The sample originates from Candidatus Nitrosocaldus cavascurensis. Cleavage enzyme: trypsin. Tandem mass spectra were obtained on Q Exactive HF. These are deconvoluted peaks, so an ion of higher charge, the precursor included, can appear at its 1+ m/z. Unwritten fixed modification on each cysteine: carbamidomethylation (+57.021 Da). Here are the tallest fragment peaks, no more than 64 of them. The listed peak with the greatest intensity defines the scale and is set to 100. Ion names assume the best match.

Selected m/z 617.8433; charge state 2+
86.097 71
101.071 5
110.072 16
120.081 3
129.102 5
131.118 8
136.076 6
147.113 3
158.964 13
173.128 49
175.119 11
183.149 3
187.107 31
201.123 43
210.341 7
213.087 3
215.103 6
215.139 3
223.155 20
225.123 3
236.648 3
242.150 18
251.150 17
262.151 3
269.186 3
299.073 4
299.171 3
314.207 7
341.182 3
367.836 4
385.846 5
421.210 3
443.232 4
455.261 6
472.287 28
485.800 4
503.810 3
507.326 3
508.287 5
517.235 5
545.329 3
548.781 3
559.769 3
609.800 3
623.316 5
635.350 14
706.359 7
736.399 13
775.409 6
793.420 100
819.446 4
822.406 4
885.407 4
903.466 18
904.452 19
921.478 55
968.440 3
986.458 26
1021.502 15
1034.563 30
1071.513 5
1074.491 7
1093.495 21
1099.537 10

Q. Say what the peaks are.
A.
y1+ 175.119
y2+ 262.151
y4+ 472.287
y5+ 635.350
y6+ 736.399
y7+ 793.420
y8+ 921.478
y9+ 1034.563
b2+ 201.123
b3+ 314.207
y4-NH3+ 455.261
y7-H2O+ 775.409
y8-H2O+ 903.466
y8-NH3+ 904.452
a2+ 173.128
internal-IQ 242.150
internal-IQG 299.171
imm(L/I) 86.097
imm(Q) 101.071
imm(Y) 136.076

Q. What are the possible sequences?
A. {"SIIQGTYPLSR": "99%"}

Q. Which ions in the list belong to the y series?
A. y1, y2, y4, y5, y6, y7, y8 and y9.

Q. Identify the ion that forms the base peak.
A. The ion observed at m/z 793.420 is y7+. It represents the last 7 residues (GTYPLSR), charge 1+.

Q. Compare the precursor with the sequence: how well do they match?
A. From the calculated m/z, 617.8431, an error of +0.3 ppm follows.